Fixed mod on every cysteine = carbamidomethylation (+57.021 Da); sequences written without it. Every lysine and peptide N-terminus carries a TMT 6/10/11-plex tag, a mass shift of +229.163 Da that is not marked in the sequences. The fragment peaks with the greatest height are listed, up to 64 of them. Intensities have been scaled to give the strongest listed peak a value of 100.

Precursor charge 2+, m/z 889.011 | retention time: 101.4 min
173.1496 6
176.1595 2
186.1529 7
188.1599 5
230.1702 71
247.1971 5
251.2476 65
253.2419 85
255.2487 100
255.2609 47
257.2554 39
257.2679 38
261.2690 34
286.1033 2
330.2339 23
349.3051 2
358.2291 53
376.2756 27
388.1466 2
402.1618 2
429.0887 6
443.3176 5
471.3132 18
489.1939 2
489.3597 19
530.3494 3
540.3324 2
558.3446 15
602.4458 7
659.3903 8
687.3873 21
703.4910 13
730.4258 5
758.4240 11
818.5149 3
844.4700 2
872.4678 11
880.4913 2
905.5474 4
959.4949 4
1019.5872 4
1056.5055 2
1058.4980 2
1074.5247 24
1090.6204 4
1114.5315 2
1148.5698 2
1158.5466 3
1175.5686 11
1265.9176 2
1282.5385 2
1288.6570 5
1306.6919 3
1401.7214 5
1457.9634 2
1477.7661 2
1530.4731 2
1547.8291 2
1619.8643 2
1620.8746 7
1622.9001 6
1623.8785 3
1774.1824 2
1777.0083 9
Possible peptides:
#1 QLSEANSDTILK | 99%
Formula: C71[13C]8H135N17[15N]2O26 | Monoisotopic mass: 1776.0035 Da | Bonds covered: 11 of 11 | Observed mass: 1776.007 Da | Residues the ladder does not order: none
Identified fragments:
376.2756  y1
489.3597  y2
602.4458  y3
703.4910  y4
818.5149  y5
905.5474  y6
1019.5872  y7
1090.6204  y8
1306.6919  y10
358.2291  b1
471.3132  b2
558.3446  b3
687.3873  b4
758.4240  b5
872.4678  b6
959.4949  b7
1074.5247  b8
1175.5686  b9
1288.6570  b10
540.3324  b3-H2O
1056.5055  b8-H2O
1158.5466  b9-NH3
330.2339  a1
443.3176  a2
530.3494  a3
659.3903  a4
730.4258  a5
844.4700  a6
880.4913  parent-NH3²⁺
1777.0083  parent
388.1466  int(ANSD)
402.1618  int(SEAN)
230.1702  intact tag

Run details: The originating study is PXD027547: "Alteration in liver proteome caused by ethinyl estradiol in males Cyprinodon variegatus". Sample organism: Cyprinodon variegatus. Sample conditions: run type: fraction series; material: liver; sex: male; TMT mix: 5 ethinyl estradiol 100 ng/L pools and 5 solvent control (DMSO) pools; time: 7 days exposure. Proteins were proteolysed with trypsin. The spectra were recorded on LTQ Orbitrap Elite.